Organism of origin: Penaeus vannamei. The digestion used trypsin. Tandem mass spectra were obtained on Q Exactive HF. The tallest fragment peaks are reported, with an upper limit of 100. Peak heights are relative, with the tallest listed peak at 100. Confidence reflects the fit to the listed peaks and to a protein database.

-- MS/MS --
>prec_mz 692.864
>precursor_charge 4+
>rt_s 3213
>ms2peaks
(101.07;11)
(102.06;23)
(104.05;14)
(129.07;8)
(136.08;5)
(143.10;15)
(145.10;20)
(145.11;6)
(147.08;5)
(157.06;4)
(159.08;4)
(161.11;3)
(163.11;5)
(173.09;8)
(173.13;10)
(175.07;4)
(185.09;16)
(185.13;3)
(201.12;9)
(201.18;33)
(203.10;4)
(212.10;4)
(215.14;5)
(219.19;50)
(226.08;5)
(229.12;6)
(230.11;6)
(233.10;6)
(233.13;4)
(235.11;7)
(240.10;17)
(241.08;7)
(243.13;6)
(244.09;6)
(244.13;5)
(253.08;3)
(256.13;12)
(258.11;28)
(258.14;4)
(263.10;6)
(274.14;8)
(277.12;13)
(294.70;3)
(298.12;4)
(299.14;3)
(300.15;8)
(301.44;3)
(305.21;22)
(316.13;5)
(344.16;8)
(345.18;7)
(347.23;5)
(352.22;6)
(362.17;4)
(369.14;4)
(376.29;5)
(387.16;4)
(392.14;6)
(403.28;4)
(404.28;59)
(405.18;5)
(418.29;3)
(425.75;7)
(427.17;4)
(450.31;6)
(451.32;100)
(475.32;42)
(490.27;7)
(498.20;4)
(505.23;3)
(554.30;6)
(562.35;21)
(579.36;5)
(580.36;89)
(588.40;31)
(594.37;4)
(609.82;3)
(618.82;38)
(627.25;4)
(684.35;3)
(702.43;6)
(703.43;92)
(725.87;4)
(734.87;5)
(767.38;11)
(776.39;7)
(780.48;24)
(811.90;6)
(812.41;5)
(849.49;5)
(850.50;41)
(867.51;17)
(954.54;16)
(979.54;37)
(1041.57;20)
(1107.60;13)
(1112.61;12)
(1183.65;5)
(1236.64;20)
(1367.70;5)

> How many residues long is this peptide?
The peptide is 20 residues long.

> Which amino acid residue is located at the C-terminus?
K, lysine.

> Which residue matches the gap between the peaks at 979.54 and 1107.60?
Observed difference: 128.06. Matching residue: glutamine (Q). Residue mass: 128.06.

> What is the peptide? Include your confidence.
[iTRAQ8plex]-VALDFEQEM[Oxidation]TTAASSSSLEK[iTRAQ8plex] - 0.90

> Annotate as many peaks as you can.
- 451.32: y1
- 580.36: y2
- 347.23: y3(2+)
- 780.48: y4
- 867.51: y5
- 954.54: y6
- 1041.57: y7
- 1112.61: y8
- 1183.65: y9
- 404.28: b1
- 475.32: b2
- 588.40: b3
- 703.43: b4
- 850.50: b5
- 979.54: b6
- 1107.60: b7
- 1236.64: b8
- 562.35: y2-18
- 849.49: y5-18
- 376.29: a1
- 147.08: SS-28 internal
- 157.06: SS-18 internal
- 159.08: AS internal
- 173.09: TA internal
- 173.13: SL-28 internal
- 175.07: SS internal
- 185.09: TT-18 internal
- 185.13: AL internal
- 201.12: SL internal
- 203.10: TT internal
- 212.10: AAS-18 internal
- 215.14: LE-28 internal
- 229.12: LD internal
- 230.11: AAS internal
- 235.11: DF-28 internal
- 240.10: EQ-18 internal
- 243.13: LE internal
- 244.13: TAA internal
- 256.13: TTA-18 internal
- 258.11: EQ internal
- 263.10: DF internal
- 274.14: TTA internal
- 277.12: FE internal
- 300.15: ALD internal
- 345.18: TTAA internal
- 387.16: FEQ-18 internal
- 392.14: DFE internal
- 405.18: FEQ internal
- 505.23: LDFE internal
- 101.07: Imm-Q
- 102.06: Imm-E
- 104.05: Imm-M
- 305.21: cleaved tag

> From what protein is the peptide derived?
Tyrosine decarboxylase (A0A8F6U9R9), residues 623 to 642 (other genes whose proteins hold it: 5).

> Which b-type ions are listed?
b1, b2, b3, b4, b5, b6, b7 and b8.

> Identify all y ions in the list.
y1, y2, y3, y4, y5, y6, y7, y8 and y9.

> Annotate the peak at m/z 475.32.
That's b2 at m/z 475.32, in other words the first 2 residues (VA), charge 1+.